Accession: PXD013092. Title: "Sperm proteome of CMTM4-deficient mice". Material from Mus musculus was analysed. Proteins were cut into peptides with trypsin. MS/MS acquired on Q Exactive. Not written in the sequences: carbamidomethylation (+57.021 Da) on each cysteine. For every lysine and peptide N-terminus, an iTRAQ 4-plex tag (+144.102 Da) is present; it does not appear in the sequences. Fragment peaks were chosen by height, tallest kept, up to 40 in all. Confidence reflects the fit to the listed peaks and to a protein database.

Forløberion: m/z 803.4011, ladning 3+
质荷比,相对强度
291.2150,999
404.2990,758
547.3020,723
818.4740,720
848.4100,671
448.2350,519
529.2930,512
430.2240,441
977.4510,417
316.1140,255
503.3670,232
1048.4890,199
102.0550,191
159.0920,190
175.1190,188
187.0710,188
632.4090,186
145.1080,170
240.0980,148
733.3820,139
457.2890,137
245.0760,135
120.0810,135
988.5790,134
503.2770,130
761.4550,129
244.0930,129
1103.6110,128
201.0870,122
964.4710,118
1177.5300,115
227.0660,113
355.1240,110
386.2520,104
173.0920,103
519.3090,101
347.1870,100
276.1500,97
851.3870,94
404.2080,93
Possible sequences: {"MATVWDEAEQDGIGEEVLK": 0.99}
Modifications: only the fixed ones
Molecular formula: C99[13C]6H166N24[15N]2O36S
Mass error: -0.3 ppm
Intensity explained: 88%
Cleavages seen: 17 of 18
Source protein: 26S proteasome regulatory subunit 6A (Psmc3, O88685)
Order not shown by the fragments: G12-I13
Annotation:
102.0550	immonium E
145.1080	whole tag
159.0920	immonium W
173.0920	internal AT
187.0710	internal GE
201.0870	internal EA
227.0660	internal DE-18
244.0930	internal QD
245.0760	internal DE
276.1500	b1
291.2150	y1
316.1140	internal DEA
347.1870	b2
404.2990	y2
430.2240	b3-18
448.2350	b3
503.3670	y3
519.3090	a4
529.2930	b4-18
547.3020	b4
632.4090	y4
733.3820	b5
761.4550	y5
818.4740	y6
848.4100	b6
977.4510	b7
988.5790	y8
1048.4890	b8
1103.6110	y9
1177.5300	b9